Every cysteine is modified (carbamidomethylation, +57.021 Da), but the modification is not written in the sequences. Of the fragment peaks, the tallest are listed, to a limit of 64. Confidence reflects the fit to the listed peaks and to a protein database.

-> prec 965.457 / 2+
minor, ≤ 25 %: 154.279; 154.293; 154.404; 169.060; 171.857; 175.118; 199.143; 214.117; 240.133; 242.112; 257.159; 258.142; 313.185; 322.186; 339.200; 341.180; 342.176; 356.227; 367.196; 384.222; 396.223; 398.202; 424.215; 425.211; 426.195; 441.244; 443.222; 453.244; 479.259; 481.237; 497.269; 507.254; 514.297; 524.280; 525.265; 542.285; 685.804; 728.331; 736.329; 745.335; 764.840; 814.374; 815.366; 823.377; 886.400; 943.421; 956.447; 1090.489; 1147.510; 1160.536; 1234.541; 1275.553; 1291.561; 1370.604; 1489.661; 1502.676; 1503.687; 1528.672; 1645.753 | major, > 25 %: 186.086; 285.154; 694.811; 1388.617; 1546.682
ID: ANVVGTPGSGFGASGEGYFR
Confidence: very high
Calculated mass: 1928.9017 Da
Cleavages seen: 15 of 19
Peak annotations: 169.06 [b2-NH3]; 175.12 [y1]; 186.09 [b2]; 199.14 [internal VV]; 214.12 [internal NV]; 240.13 [internal VGT-H2O]; 242.11 [internal PGS]; 257.16 [a3]; 258.14 [internal VGT]; 285.15 [b3]; 313.19 [internal NVV]; 322.19 [y2]; 356.23 [a4]; 367.20 [b4-NH3]; 384.22 [b4]; 424.22 [b5-NH3]; 441.24 [b5]; 514.30 [a6]; 524.28 [b6-H2O]; 525.27 [b6-NH3]; 542.29 [b6]; 685.80 [y14-H2O++]; 694.81 [y14++]; 728.33 [y6]; 736.33 [y15-H2O++]; 745.34 [y15++]; 764.84 [y16-H2O++]; 814.37 [y17-H2O++]; 815.37 [y7]; 823.38 [y17++]; 886.40 [y8]; 943.42 [y9]; 956.45 [precursor-H2O++]; 1090.49 [y10]; 1147.51 [y11]; 1234.54 [y12]; 1291.56 [y13]; 1370.60 [y14-H2O]; 1489.66 [y15]; 1528.67 [y16-H2O]; 1546.68 [y16]; 1645.75 [y17]

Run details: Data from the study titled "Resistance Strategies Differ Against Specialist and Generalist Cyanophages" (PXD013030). Cleaved with trypsin. Recorded with HCD fragmentation (instrument: Q Exactive).